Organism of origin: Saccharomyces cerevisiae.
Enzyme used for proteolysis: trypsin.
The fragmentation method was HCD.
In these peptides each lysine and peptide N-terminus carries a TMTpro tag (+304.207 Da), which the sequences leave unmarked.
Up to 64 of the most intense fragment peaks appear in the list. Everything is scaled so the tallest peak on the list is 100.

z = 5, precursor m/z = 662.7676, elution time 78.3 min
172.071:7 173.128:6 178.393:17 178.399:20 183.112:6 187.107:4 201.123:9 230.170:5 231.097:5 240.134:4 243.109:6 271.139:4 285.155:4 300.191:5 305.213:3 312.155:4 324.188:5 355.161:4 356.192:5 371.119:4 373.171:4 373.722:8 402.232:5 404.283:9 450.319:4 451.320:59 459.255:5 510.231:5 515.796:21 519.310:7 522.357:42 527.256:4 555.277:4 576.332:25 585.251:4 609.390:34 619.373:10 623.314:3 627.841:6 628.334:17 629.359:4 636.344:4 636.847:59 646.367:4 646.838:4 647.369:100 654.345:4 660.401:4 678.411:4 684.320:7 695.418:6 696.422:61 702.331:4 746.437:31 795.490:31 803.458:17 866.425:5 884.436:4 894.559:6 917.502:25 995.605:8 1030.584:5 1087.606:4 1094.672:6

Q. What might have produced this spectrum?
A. VDGAVGNLGNAIEVTEDGSIVTVVSSAK, 99%

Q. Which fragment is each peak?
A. 172.071 = GN internal, 173.128 = VT-CO internal, 183.112 = VT-H2O internal, 187.107 = VS internal, 201.123 = VT internal, 231.097 = TE internal, 243.109 = GNA internal, 271.139 = VGN internal, 285.155 = GNL internal, 300.191 = SIV internal, 305.213 = whole tag, 356.192 = LGNA internal, 373.171 = DGSI internal, 404.283 = b1, 451.320 = y1, 519.310 = b2, 522.357 = y2, 576.332 = b3, 609.390 = y3, 619.373 = a4, 629.359 = b4-H2O, 647.369 = b4, 678.411 = y4-H2O, 696.422 = y4, 746.437 = b5, 795.490 = y5, 803.458 = b6, 894.559 = y6, 917.502 = b7, 995.605 = y7, 1030.584 = b8, 1087.606 = b9, 1094.672 = y8

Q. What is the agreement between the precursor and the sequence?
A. Taking 662.7665 as the calculated m/z, the error equals +1.7 ppm.